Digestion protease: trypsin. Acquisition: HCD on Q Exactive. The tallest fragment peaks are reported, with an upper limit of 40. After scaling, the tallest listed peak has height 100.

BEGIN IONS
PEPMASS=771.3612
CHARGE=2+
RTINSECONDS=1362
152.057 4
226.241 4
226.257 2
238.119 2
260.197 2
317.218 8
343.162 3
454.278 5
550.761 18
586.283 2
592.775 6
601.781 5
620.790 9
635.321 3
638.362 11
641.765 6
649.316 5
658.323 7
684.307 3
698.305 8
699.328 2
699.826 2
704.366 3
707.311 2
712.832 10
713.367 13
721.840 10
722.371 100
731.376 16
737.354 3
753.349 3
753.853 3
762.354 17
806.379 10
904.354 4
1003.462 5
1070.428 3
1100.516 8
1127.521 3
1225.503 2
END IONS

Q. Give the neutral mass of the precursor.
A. 1540.708 Da, calculated as (m/z − 1.00728) × 2.

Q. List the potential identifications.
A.
1. SGTTAYRS[+79.9663]PSHGLK 95%

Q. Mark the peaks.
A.
y2	260.20
y3	317.22
y4	454.28
y6	638.36
y12^2	699.33
b7	737.35
b8	904.35
b11	1225.50
b12^2	641.77
b13^2	698.31
b8-H3PO4	806.38
b10-H2O	1070.43
b11-H3PO4	1127.52
b12-H3PO4^2	592.78
b13-H3PO4^2	649.32
precursor-H3PO4^2	722.37
precursor-H2O^2	762.35
y12^2+i	699.83

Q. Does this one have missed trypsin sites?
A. 1, C-terminal to R7.

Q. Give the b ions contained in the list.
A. b7, b8, b11, b12 and b13.

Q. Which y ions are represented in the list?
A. y2, y3, y4, y6 and y12.

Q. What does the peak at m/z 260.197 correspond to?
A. The peak at m/z 260.197 is assigned to y2, which represents the last 2 residues (LK), charge 1+.